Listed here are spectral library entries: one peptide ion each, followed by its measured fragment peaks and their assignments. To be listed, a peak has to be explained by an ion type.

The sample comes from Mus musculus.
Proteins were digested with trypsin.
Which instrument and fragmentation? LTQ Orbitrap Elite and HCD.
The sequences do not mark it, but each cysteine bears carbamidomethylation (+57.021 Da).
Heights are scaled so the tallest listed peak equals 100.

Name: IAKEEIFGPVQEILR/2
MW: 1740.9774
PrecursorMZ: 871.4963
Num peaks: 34
120.081 10 immonium F
157.134 12 a2
175.119 15 y1
185.128 11 b2
200.139 9 int(AK)
240.134 9 int(KE-H2O)
243.134 4 int(EI)
258.145 6 int(KE)
288.203 6 y2
313.224 7 b3
357.178 5 int(VQE)
372.178 6 int(EEI)
387.186 5 int(KEE)
401.290 4 y3
424.256 8 b4-H2O
442.267 19 b4
500.274 10 int(KEEI)
530.332 4 y4
553.300 6 b5-H2O
571.310 25 b5
656.399 7 a6
658.391 6 y5
684.392 17 b6
779.434 24 y13 2+
814.955 8 y14 2+
831.458 10 b7
854.508 31 y7
862.486 5 p-H2O 2+
888.482 5 b8
911.531 79 y8
1058.600 100 y9
1171.680 33 y10
1300.724 33 y11
1429.766 29 y12
Certainty: confident, 99%

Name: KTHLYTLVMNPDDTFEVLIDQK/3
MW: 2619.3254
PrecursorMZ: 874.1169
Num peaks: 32
120.081 32 immonium F
129.102 49 y1-H2O
136.076 24 immonium Y
147.113 32 y1
185.165 60 int(LV-CO)
213.087 26 int(PD)
213.159 41 int(LV)
246.091 23 int(MN)
257.161 22 y2-H2O
258.145 45 y2-NH3
275.171 62 y2
328.113 59 int(PDD)
357.174 21 int(IDQ)
390.198 96 y3
429.248 38 b7 2+
478.781 59 b8 2+
480.292 24 b4
503.282 69 y4
616.365 77 y5
705.274 22 int(PDDTFE)
710.353 75 y12 2+
715.433 64 y6
744.407 24 b6
844.472 83 y7
857.484 67 b7
956.553 100 b8
991.543 49 y8
1087.593 69 b9
1092.579 31 y9
1201.634 67 b10
1207.605 46 y10
1419.688 95 y12
Certainty: confident, 99%